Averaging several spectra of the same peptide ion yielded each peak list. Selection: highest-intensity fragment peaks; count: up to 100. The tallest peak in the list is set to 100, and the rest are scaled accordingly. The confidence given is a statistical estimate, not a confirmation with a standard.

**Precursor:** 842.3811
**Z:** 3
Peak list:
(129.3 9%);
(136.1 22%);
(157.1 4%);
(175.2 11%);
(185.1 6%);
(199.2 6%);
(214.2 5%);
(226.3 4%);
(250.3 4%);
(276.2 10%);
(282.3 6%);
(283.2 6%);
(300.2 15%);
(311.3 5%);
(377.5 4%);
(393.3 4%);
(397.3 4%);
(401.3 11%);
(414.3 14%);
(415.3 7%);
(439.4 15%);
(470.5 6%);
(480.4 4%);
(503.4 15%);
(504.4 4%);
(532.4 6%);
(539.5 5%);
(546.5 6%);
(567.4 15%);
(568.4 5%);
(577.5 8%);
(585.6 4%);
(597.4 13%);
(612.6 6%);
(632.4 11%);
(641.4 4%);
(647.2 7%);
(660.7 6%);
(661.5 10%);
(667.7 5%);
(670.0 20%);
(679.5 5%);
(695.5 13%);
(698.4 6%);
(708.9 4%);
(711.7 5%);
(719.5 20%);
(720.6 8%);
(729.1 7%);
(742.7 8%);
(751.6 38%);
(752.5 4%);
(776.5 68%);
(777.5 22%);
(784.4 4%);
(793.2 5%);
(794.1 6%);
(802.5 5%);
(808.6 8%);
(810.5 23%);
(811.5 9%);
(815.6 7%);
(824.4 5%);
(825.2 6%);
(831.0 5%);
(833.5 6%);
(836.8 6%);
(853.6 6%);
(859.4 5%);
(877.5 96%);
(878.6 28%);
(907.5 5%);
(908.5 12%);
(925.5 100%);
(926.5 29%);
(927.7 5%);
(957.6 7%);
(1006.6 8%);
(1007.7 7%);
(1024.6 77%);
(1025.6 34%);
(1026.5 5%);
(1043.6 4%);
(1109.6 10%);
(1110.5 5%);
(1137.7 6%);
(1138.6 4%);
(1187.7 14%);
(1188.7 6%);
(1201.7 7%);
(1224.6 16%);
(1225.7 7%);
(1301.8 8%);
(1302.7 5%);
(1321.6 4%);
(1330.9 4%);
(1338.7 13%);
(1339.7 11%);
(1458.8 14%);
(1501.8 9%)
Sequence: RGPQQQDDPSDNYFTGSENITR - 99%
Modified residues: none; Formula: C104H157N33O41; Theoretical neutral mass: 2524.1215 Da; Bond coverage: 18 of 21; Order taken from the database: R1-G2, P9-S10, N19-I20
Assignments:
m/z 925.5: b8
m/z 877.5: y8
m/z 1024.6: y9
m/z 776.5: y7
m/z 751.6: b13++
m/z 1025.6: y9 M+1
m/z 926.5: b8 M+1
m/z 878.6: y8 M+1
m/z 810.5: b7
m/z 777.5: y7 M+1
m/z 136.1: immonium Y
m/z 670.0: b12++
m/z 719.5: y6
m/z 1224.6: b11
m/z 439.4: b4
m/z 503.4: y4
m/z 567.4: b5
m/z 1187.7: y10
m/z 695.5: b6
m/z 1338.7: b12
m/z 908.5: b8-NH3
m/z 175.2: y1
m/z 632.4: y5
m/z 1339.7: b12 M+1
m/z 276.2: y2
m/z 1109.6: b10
m/z 811.5: b7 M+1
m/z 129.3: a1
m/z 1501.8: b13
m/z 1006.6: y9-H2O
m/z 1301.8: y11
m/z 720.6: y6 M+1
m/z 1225.7: b11 M+1
m/z 1188.7: y10 M+1
m/z 1302.7: y11 M+1
m/z 214.2: b2
m/z 1110.5: b10 M+1
m/z 568.4: b5 M+1
m/z 539.5: a5
m/z 311.3: b3
m/z 1321.6: b12-NH3
m/z 504.4: y4 M+1
m/z 708.9: y12++

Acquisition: The sample was taken from Zea mays. These are HCD spectra. Low-resolution MS/MS; allow 0.5 m/z on fragment masses.